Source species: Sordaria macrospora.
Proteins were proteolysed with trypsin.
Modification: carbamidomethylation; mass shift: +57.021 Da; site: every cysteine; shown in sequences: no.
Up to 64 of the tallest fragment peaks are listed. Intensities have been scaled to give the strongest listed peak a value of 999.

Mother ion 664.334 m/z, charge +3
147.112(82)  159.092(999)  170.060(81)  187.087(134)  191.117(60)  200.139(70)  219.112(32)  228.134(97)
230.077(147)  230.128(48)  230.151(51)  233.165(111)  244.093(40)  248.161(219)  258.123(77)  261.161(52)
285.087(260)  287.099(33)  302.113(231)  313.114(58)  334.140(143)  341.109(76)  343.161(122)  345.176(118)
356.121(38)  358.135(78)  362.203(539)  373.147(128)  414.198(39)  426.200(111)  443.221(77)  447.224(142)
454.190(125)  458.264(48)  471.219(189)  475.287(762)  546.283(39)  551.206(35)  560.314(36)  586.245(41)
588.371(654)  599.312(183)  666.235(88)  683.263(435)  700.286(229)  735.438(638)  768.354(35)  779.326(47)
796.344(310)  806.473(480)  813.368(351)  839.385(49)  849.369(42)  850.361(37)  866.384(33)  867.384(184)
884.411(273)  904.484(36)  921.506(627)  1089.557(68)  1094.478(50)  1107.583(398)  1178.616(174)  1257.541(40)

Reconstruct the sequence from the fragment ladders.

For the precursor at m/z 664.334 in charge state 3+, the neutral mass is 1989.980 Da.

y ladder (C-terminus first), start = water + proton (19.018):
y1 147.112: +128.094 = K
y2 248.161: +101.049 = T
y3 362.203: +114.042 = N
y4 475.287: +113.084 = L/I
y5 588.371: +113.084 = L/I
y6 735.438: +147.067 = F
y7 806.473: +71.035 = A
y8 921.506: +115.033 = D
y9 1107.583: +186.077 = W
y10 1178.616: +71.033 = A
The last y ion falls 812.37 short of MH+, which corresponds to a gap (residues unknown)

b-ion ladder, read starting at the N-terminus, from a single proton (1.007):
b 244.093: +243.086 = a gap that could be D + Q, or E + N, or G + W
b 358.135: +114.042 = N
b 471.219: +113.084 = L/I
b 586.245: +115.026 = D
b 700.286: +114.041 = N
b 813.368: +113.082 = L/I
b 884.411: +71.043 = A

Combined: <gap 243.086>NLDNLAWDAFLLNTK. These steps give only the mass of each gap. I and L are not distinguished.

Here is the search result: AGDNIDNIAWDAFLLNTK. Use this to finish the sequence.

AGD weighs 243.086, for the gap of 243.086.
Total: 1989.980 Da calculated, 1989.980 Da from the precursor.

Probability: 99%
Assigned peaks: 147.11 = y1, 159.09 = immonium W, 191.12 = internal-AF-CO, 200.14 = internal-NI-CO, 219.11 = internal-AF, 228.13 = internal-NI, 230.08 = internal-DN, 230.13 = internal-AW-CO, 230.15 = y2-H2O, 233.17 = internal-FL-CO, 244.09 = b3, 248.16 = y2, 258.12 = internal-AW, 261.16 = internal-FL, 287.10 = internal-GDN, 302.11 = internal-WD, 334.14 = internal-DAF, 341.11 = b4-NH3, 343.16 = internal-DNI, 345.18 = y3-NH3, 358.14 = b4, 362.20 = y3, 373.15 = internal-AWD, 414.20 = internal-DNIA, 443.22 = a5, 447.22 = internal-DAFL, 454.19 = b5-NH3, 458.26 = y4-NH3, 471.22 = b5, 475.29 = y4, 586.25 = b6, 588.37 = y5, 683.26 = b7-NH3, 700.29 = b7, 735.44 = y6, 796.34 = b8-NH3, 806.47 = y7, 813.37 = b8, 867.38 = b9-NH3, 884.41 = b9, 904.48 = y8-NH3, 921.51 = y8, 1089.56 = y9-H2O, 1107.58 = y9, 1178.62 = y10